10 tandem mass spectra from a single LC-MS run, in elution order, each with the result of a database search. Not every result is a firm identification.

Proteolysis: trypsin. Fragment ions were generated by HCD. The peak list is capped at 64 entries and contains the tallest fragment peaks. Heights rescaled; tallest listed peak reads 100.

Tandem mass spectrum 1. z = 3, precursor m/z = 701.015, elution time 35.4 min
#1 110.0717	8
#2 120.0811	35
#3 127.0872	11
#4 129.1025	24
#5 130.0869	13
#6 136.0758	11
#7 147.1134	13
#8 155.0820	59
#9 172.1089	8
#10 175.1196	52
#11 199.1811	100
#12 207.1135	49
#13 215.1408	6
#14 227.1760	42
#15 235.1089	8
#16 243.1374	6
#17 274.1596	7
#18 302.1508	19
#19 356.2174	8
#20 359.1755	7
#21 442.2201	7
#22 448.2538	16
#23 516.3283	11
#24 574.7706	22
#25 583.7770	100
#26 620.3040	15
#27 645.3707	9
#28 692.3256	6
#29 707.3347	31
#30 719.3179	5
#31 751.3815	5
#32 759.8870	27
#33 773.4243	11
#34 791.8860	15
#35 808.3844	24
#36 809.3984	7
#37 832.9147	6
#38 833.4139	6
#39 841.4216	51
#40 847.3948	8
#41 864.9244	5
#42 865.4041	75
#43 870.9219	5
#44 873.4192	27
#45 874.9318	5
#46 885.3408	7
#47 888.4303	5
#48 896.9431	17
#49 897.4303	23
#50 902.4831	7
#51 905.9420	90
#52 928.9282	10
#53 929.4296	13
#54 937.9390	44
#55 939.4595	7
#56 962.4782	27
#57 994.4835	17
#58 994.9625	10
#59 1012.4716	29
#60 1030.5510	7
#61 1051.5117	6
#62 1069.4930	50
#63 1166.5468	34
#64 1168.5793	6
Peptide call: LLEYGNM[Oxidation]LVQEQENVKR and a sodium ion in place of a proton (+21.982 Da), position not fixed by the fragments (probable)
Identified fragments: a2 at 199.1811 | y15-CH4SO²⁺ at 905.9420 | y1 at 175.1196 | y14-CH4SO²⁺ at 841.4216 | y15²⁺ at 937.9390 | b2 at 227.1760 | y14²⁺ at 873.4192 | y16-CH4SO²⁺ at 962.4782 | y13-CH4SO²⁺ at 759.8870 | y16²⁺ at 994.4835 | y13²⁺ at 791.8860 | y15-NH3²⁺ at 929.4296 | imm. Y at 136.0758 | y4 at 516.3283 | y6 at 773.4243 | y15-H2O²⁺ at 928.9282 | y5 at 645.3707 | b3 at 356.2174

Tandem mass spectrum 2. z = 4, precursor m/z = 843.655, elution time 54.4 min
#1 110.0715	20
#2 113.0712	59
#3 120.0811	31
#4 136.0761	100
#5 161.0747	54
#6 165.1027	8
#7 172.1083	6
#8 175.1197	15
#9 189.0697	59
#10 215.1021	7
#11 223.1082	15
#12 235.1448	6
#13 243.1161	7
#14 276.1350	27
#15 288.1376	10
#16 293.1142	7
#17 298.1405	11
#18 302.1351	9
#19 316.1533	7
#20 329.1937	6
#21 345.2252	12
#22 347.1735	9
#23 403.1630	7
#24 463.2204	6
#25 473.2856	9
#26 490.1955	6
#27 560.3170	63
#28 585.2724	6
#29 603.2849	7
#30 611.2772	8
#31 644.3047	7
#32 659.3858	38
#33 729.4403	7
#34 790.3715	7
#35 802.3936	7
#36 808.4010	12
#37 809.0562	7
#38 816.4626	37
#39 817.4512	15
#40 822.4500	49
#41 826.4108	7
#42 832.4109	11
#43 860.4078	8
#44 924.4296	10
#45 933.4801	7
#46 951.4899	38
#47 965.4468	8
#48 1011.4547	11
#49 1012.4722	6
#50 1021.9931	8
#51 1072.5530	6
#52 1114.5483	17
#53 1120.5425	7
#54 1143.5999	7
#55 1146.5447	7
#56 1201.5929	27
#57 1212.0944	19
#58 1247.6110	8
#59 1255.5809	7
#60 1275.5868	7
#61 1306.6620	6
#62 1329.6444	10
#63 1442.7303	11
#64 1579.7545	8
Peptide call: no confident match

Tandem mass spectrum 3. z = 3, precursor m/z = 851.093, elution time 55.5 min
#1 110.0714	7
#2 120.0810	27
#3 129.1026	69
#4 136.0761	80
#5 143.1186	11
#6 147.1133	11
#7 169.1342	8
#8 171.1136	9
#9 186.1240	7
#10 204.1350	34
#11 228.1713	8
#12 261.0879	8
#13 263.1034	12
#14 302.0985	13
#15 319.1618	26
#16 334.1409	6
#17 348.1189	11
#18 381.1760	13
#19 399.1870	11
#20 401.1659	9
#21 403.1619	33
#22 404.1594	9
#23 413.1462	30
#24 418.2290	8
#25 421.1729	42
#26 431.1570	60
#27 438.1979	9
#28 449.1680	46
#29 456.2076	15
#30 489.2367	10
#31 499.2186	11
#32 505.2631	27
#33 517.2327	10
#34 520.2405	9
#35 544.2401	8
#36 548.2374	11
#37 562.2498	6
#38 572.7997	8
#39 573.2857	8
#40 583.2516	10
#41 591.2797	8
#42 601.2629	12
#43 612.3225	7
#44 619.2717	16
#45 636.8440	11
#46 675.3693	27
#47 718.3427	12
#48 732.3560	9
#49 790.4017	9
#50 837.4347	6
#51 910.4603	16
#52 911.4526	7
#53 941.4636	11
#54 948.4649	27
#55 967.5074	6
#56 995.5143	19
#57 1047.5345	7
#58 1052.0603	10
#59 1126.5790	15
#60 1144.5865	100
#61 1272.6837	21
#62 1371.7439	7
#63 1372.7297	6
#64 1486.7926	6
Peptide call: YD[Dehydrated]STLGIFDADVKPVGTDGISVDGK (favoured); else YDS[Dehydrated]TLGIFDADVKPVGTDGISVDGK (outside chance); else YDST[Dehydrated]LGIFDADVKPVGTDGISVDGK (outside chance)
The fragments leave the site open.
Identified fragments (best match): y12 at 1144.5865 | imm. Y at 136.0761 | y1-H2O at 129.1026 | b4-H2O at 431.1570 | b4 at 449.1680 | a4 at 421.1729 | y2 at 204.1350 | y7 at 675.3693 | y5 at 505.2631 | y10 at 948.4649 | imm. F at 120.0810 | y3 at 319.1618 | y13 at 1272.6837 | y20²⁺ at 995.5143 | y18²⁺ at 910.4603 | b6 at 619.2717 | y12-H2O at 1126.5790 | internal DAD at 302.0985 | internal FD at 263.1034 | b6-H2O at 601.2629 | y13²⁺ at 636.8440 | internal LG-CO at 143.1186 | y1 at 147.1133 | internal D[Dehydrated]STL at 399.1870 | b3 at 348.1189 | y21²⁺ at 1052.0603 | internal DADV at 401.1659 | y8 at 790.4017 | b7 at 732.3560 | internal LG at 171.1136 | b5-H2O at 544.2401 | a6 at 591.2797 | b2 at 261.0879 | y12²⁺ at 572.7997 | y4 at 418.2290 | internal VK at 228.1713 | y11 at 1047.5345 | y2-H2O at 186.1240 | y14 at 1371.7439 | b5 at 562.2498 | internal FDA at 334.1409

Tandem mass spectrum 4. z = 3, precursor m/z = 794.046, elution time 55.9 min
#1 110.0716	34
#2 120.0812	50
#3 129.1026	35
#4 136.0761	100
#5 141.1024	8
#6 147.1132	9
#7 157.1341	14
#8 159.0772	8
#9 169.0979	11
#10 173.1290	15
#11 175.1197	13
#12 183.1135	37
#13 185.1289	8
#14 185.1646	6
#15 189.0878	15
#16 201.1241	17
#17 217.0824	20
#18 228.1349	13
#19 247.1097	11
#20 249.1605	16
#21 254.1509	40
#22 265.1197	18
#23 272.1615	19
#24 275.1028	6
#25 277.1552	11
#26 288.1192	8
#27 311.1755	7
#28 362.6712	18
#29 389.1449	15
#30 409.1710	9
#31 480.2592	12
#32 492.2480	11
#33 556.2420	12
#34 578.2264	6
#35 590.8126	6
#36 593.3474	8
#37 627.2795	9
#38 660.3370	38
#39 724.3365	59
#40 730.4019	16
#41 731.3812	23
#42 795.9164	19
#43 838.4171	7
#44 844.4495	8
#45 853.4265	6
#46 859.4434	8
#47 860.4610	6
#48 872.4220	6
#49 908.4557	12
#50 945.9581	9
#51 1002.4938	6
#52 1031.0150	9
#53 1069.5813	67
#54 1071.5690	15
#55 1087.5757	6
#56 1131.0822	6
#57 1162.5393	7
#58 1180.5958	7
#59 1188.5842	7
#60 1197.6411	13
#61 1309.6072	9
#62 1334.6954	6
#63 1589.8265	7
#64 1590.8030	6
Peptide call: Q[Deamidated]YNLDNKLDGFYIAPAFM[Oxidation]DK (uncertain); else QYNLDN[Deamidated]KLDGFYIAPAFM[Oxidation]DK (outside chance); else QYN[Deamidated]LDNKLDGFYIAPAFM[Oxidation]DK (outside chance)
The fragments leave the site open.
Identified fragments (best match): imm. Y at 136.0761 | y6 at 724.3365 | imm. F at 120.0812 | y6-CH4SO at 660.3370 | y1-H2O at 129.1026 | y6²⁺ at 362.6712 | a2 at 265.1197 | b3-H2O at 389.1449 | y8 at 908.4557 | y4 at 556.2420 | y4-CH4SO at 492.2480 | y5 at 627.2795 | b11 at 1309.6072 | y1 at 147.1132 | y3 at 409.1710 | b10 at 1162.5393 | internal PAFM[Oxidation]D at 578.2264 | b2-H2O at 275.1028

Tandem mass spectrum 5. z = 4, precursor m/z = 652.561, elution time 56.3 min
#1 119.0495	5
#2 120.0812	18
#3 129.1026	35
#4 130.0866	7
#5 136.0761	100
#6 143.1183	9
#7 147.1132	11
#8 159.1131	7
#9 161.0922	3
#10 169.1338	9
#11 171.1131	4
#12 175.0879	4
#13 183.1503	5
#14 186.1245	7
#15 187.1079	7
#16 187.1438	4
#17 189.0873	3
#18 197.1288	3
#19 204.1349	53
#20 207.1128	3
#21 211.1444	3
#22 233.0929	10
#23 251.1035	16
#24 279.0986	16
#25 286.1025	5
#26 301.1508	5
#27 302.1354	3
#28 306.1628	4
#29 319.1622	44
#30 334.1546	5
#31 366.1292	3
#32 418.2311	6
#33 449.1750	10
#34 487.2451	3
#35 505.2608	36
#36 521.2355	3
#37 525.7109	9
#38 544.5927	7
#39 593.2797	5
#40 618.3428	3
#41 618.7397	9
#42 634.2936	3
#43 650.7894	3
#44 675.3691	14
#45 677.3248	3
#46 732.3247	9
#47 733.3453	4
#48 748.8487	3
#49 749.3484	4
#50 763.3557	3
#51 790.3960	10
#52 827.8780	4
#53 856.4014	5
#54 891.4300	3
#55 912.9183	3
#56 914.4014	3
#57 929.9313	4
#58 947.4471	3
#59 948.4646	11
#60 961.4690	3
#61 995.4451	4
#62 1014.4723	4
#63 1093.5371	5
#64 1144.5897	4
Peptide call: YDSTLGIFDADVKPVGTDGISVDGK + a potassium ion in place of a proton (+37.956 Da) (site open) (probable)
Identified fragments: imm. Y at 136.0761 | y2 at 204.1349 | y3 at 319.1622 | y5 at 505.2608 | y1-H2O at 129.1026 | imm. F at 120.0812 | a2 at 251.1035 | b2 at 279.0986 | y7 at 675.3691 | y1 at 147.1132 | y10 at 948.4646 | y8 at 790.3960 | b4-H2O at 449.1750 | internal LG-CO at 143.1183 | b13²⁺ at 732.3247 | internal PV-CO at 169.1338 | y2-H2O at 186.1245 | y2-NH3 at 187.1079 | y1-NH3 at 130.0866 | y4 at 418.2311 | y3-H2O at 301.1508 | y12 at 1144.5897 | b19²⁺ at 995.4451 | internal LG at 171.1131 | y5-H2O at 487.2451 | y6 at 618.3428 | internal ST at 189.0873 | internal PV at 197.1288 | y3-NH3 at 302.1354 | y9 at 891.4300 | b3 at 366.1292 | internal ST-CO at 161.0922

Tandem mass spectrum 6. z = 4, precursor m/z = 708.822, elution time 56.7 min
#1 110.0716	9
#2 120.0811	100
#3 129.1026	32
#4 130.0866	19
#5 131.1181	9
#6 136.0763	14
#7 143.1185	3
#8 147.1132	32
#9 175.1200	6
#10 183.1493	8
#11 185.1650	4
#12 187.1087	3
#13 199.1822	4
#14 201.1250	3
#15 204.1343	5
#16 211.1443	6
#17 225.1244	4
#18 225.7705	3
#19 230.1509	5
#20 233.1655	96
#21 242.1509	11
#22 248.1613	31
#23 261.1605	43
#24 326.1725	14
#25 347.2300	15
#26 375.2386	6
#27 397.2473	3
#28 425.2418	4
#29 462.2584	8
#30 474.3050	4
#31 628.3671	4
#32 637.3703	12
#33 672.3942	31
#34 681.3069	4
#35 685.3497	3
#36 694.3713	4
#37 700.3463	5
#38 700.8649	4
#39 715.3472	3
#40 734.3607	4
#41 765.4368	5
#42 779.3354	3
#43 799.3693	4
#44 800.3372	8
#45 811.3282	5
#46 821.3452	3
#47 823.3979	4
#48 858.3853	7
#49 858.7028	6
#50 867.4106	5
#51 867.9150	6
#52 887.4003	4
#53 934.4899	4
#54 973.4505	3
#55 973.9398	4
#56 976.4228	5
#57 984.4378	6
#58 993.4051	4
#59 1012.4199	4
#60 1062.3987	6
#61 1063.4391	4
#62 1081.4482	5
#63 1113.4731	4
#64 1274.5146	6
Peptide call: LFIQTM[Oxidation]DPDHEDRFDFDPLDVTK with a sodium ion in place of a proton (+21.982 Da); the site is not settled (favoured); else IFIQTM[Oxidation]DPDHEDRFDFDPLDVTK + a sodium ion in place of a proton (+21.982 Da) (site open) (outside chance)
The I/L forms fit the peaks equally well.
Identified fragments (best match): imm. F at 120.0811 | a2 at 233.1655 | b2 at 261.1605 | y1-H2O at 129.1026 | y1 at 147.1132 | y6 at 672.3942 | y2 at 248.1613 | y1-NH3 at 130.0866 | y3 at 347.2300 | internal DPL at 326.1725 | internal IQ at 242.1509 | imm. H at 110.0716 | y4 at 462.2584 | internal PL-CO at 183.1493 | internal PL at 211.1443 | y14²⁺ isotope at 867.9150 | y2-H2O at 230.1509 | y14²⁺ at 867.4106 | internal PLDV at 425.2418 | y8 at 934.4899 | b7-CH4SO at 823.3979 | y12²⁺ at 734.3607 | b7 at 887.4003 | internal VT at 201.1250 | y16²⁺ at 973.4505

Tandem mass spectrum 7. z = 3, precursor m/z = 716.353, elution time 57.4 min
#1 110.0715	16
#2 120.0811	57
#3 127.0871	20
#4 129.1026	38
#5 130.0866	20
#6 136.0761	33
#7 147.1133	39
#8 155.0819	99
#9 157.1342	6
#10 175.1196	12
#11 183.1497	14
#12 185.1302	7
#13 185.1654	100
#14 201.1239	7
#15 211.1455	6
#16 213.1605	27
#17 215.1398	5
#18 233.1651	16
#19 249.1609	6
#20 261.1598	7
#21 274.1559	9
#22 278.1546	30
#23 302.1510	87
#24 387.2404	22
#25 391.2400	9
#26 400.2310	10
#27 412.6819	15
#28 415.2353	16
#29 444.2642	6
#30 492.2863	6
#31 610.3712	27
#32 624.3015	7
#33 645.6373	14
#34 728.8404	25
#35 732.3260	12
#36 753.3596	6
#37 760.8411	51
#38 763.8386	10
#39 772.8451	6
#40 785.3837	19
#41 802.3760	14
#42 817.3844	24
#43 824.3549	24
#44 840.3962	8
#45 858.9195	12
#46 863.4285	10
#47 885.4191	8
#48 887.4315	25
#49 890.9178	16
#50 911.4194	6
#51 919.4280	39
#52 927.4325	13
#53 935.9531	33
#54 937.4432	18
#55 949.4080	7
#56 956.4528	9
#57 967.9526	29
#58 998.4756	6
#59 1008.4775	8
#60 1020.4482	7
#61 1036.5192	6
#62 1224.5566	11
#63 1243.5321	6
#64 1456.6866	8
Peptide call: VLPGFLGGSADLASSNM[Oxidation]TLMK plus a sodium ion in place of a proton (+21.982 Da), site not determined (probable)
Identified fragments: a2 at 185.1654 | internal PGF at 302.1510 | imm. F at 120.0811 | y15²⁺ at 760.8411 | y18²⁺ at 919.4280 | y1 at 147.1133 | y1-H2O at 129.1026 | y19-CH4SO²⁺ at 935.9531 | y2 at 278.1546 | y19²⁺ at 967.9526 | b2 at 213.1605 | y15-CH4SO²⁺ at 728.8404 | y18-CH4SO²⁺ at 887.4315 | y16²⁺ at 817.3844 | y1-NH3 at 130.0866 | y16-CH4SO²⁺ at 785.3837 | y17²⁺ at 890.9178 | internal LPGF at 415.2353 | y19³⁺ at 645.6373 | y8 at 927.4325 | y14²⁺ at 732.3260 | y17-CH4SO²⁺ at 858.9195 | y8-CH4SO at 863.4285 | y3 at 391.2400 | y7 at 840.3962 | b11 at 1036.5192 | y4 at 492.2863 | y6 at 753.3596 | y9 at 998.4756

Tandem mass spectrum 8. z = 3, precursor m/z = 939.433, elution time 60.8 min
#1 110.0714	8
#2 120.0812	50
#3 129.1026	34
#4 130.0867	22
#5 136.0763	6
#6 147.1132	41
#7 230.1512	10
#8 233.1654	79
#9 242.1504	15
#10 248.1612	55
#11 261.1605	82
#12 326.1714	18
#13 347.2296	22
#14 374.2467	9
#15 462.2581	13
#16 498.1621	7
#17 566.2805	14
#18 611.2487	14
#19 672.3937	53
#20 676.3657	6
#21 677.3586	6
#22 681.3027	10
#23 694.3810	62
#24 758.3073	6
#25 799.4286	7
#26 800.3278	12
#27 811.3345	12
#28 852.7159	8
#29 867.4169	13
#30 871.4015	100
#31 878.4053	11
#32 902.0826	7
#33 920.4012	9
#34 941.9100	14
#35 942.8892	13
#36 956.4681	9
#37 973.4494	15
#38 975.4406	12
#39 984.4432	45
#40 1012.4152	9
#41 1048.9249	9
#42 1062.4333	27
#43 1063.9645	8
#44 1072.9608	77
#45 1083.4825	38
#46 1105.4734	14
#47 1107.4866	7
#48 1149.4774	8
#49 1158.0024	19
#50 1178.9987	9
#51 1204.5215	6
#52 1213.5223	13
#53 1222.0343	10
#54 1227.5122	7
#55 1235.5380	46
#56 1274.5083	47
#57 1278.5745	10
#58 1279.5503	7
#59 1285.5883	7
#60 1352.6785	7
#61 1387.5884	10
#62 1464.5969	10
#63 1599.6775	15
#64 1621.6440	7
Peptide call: LFIQTMDPDHEDRFDFDPLDVTK, carrying a sodium ion in place of a proton (+21.982 Da) at an undetermined site (favoured); else IFIQTMDPDHEDRFDFDPLDVTK, carrying a sodium ion in place of a proton (+21.982 Da) at an undetermined site (outside chance)
The I/L forms fit the peaks equally well.
Identified fragments (best match): b7 at 871.4015 | b2 at 261.1605 | a2 at 233.1654 | b17²⁺ at 1072.9608 | y2 at 248.1612 | y6 at 672.3937 | imm. F at 120.0812 | b20²⁺ at 1235.5380 | y1 at 147.1132 | b9 at 1083.4825 | y1-H2O at 129.1026 | y3 at 347.2296 | y1-NH3 at 130.0867 | y19²⁺ at 1158.0024 | internal DPL at 326.1714 | y16²⁺ at 973.4494 | internal IQ at 242.1504 | b15²⁺ at 941.9100 | y20-NH3²⁺ at 1213.5223 | y14²⁺ at 867.4169 | y4 at 462.2581 | y20²⁺ at 1222.0343 | y2-H2O at 230.1512 | y21²⁺ at 1278.5745 | b3 at 374.2467 | y21³⁺ at 852.7159 | y19-NH3²⁺ at 1149.4774 | imm. H at 110.0714 | internal QTMD[Cation:Na] at 498.1621 | y18²⁺ at 1107.4866 | y11 at 1352.6785

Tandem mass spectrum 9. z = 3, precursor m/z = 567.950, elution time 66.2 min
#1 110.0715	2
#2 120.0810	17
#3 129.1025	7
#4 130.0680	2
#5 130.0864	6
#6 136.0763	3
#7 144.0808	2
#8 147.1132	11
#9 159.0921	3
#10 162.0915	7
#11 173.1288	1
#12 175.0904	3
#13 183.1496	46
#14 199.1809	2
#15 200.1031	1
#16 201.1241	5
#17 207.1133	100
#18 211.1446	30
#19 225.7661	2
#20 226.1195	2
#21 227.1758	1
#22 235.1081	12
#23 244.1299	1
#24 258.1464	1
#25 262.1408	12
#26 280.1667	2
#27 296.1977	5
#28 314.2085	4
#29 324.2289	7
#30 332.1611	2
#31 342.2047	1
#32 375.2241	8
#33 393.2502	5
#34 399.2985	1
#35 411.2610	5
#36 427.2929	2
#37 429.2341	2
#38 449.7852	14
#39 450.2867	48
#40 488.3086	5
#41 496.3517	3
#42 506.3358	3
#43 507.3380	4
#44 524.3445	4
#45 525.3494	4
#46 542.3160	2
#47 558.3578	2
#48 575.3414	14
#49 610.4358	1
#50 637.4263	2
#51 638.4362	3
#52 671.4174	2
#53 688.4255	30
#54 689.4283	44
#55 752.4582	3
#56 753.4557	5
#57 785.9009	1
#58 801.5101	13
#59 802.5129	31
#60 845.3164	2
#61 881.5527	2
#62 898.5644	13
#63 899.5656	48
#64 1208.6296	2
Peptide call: MAQYAEELWGLLQK, carrying a sodium ion in place of a proton (+21.982 Da) at an undetermined site (uncertain); else VTPDDIQAM[Oxidation]TPAAIDK (outside chance)
Different peptides fit this precursor.
Identified fragments (best match): y1 at 147.1132 | y1-H2O at 129.1025 | y1-NH3 at 130.0864 | a2 at 175.0904 | imm. W at 159.0921 | imm. Y at 136.0763 | y5 at 558.3578 | b7 at 845.3164 | y10 at 1208.6296 | y2-NH3 at 258.1464 | y13²⁺ at 785.9009

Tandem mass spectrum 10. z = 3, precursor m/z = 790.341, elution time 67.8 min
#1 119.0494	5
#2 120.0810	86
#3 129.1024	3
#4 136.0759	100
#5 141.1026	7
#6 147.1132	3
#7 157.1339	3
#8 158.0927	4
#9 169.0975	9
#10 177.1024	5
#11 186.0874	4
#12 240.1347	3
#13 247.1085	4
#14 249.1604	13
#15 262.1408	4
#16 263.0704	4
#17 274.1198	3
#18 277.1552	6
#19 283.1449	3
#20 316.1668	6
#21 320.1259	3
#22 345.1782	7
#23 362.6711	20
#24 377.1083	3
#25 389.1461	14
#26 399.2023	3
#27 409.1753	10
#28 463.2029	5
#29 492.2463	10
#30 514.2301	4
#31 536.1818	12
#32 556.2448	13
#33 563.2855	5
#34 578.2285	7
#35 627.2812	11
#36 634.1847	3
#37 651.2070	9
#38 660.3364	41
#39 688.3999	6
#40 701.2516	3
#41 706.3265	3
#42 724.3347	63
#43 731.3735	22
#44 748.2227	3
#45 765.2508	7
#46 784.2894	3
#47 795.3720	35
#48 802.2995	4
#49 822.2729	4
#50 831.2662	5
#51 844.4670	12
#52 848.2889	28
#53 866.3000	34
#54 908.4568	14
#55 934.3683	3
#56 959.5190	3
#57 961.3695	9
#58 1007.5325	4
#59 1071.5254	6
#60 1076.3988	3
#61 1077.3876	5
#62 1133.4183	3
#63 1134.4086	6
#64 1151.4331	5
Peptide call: QYN[Ammonia-loss]M[Oxidation]DNTLDGFYIAPSFMDK (uncertain); else QYNM[Oxidation]DN[Ammonia-loss]TLDGFYIAPSFMDK (outside chance); else Q[Ammonia-loss]YNM[Oxidation]DNTLDGFYIAPSFMDK (outside chance)
The fragments leave the site open.
Identified fragments (best match): imm. Y at 136.0759 | imm. F at 120.0810 | y6 at 724.3347 | y7 at 795.3720 | b7 at 866.3000 | b7-H2O at 848.2889 | y6²⁺ at 362.6711 | b3 at 389.1461 | y8 at 908.4568 | internal YI-CO at 249.1604 | b4 at 536.1818 | y5 at 627.2812 | internal AP at 169.0975 | b8-H2O at 961.3695 | b5 at 651.2070 | internal PSFMD at 578.2285 | b6 at 765.2508 | internal AP-CO at 141.1026 | internal YI at 277.1552 | y9 at 1071.5254 | b10-NH3 at 1134.4086 | b10 at 1151.4331 | internal PSFM at 463.2029 | b9-NH3 at 1077.3876 | y2 at 262.1408 | internal M[Oxidation]D at 263.0704 | b7-CH4SO at 802.2995 | y1-H2O at 129.1024 | y6-H2O at 706.3265 | b5-NH3 at 634.1847 | y1 at 147.1132 | internal DGF at 320.1259 | b10-H2O at 1133.4183 | b9-H2O at 1076.3988 | b6-NH3 at 748.2227 | b6-CH4SO at 701.2516 | b2-H2O at 274.1198